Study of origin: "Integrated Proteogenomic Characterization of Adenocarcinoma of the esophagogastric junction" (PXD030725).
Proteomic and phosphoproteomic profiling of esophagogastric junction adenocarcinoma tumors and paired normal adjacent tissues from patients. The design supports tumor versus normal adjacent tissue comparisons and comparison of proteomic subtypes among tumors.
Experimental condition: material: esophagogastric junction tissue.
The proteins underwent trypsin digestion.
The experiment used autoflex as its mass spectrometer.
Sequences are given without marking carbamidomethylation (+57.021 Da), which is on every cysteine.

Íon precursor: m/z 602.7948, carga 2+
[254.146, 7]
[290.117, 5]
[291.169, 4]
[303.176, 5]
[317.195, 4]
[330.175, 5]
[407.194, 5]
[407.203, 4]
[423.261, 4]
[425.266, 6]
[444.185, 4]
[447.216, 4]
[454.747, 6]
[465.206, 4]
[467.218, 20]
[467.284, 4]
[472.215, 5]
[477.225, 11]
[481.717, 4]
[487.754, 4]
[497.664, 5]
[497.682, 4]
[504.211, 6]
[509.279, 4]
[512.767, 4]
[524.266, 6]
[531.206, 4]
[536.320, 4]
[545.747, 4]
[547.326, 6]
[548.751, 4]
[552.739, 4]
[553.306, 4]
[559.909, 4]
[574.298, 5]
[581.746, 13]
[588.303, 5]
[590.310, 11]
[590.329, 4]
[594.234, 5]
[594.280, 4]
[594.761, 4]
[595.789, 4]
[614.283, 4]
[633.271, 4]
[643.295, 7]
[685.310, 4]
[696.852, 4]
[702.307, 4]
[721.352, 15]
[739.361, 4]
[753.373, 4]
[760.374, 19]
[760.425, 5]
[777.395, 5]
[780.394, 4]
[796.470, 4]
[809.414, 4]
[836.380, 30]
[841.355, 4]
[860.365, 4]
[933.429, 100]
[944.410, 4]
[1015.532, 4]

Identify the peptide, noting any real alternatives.
GTIPDMIADSGK (near certain)

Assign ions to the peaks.
m/z 254.146: b3-H2O
m/z 467.218: y9^2
m/z 477.225: y5
m/z 590.310: y6
m/z 594.280: precursor-NH3^2
m/z 721.352: y7
m/z 836.380: y8
m/z 933.429: y9

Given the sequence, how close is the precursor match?
Calculation gives m/z 602.7975, hence an error of -4.6 ppm.

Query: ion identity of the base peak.
m/z 933.429, ion y9, the last 9 residues (PDMIADSGK), charge 1+.